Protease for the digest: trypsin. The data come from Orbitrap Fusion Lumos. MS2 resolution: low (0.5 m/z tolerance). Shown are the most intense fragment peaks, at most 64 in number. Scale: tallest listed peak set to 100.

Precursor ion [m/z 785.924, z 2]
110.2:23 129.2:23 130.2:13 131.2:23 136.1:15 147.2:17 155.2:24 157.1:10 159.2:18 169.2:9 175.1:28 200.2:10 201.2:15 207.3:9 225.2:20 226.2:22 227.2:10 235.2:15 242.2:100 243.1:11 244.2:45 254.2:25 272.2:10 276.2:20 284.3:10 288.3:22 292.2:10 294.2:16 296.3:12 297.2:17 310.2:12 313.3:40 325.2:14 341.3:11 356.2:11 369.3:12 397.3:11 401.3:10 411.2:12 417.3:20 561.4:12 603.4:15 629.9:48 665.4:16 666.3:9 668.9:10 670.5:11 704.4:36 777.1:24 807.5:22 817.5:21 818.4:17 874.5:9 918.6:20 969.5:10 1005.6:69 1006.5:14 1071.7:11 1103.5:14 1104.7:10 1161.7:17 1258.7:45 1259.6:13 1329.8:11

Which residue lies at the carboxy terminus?
R, arginine.

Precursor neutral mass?
The expression (m/z − 1.00728) × 2 evaluates to 1569.833 Da.

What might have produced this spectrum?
{"LQAPGVSTITADEIR": 0.99}

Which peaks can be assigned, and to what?
y_1 +R (175.1), y_2 +I (288.3), y_3 +E (417.3), y_5 +AD (603.4), y_6 +T (704.4), y_7 +I (817.5), y_8 +T (918.6), y_9 +S (1005.6), y_10 +V (1104.7), y_11 +G (1161.7), y_12 +P (1258.7), y_12²⁺ (629.9), y_13 +A (1329.8), y_13²⁺ (665.4), b_2 +LQ (242.2), b_3 +A (313.3), y_1-H2O (157.1), b_2-NH3 (225.2), b_3-NH3 (296.3), p-H2O²⁺ (777.1), y_9+i (1006.5), y_12+i (1259.6)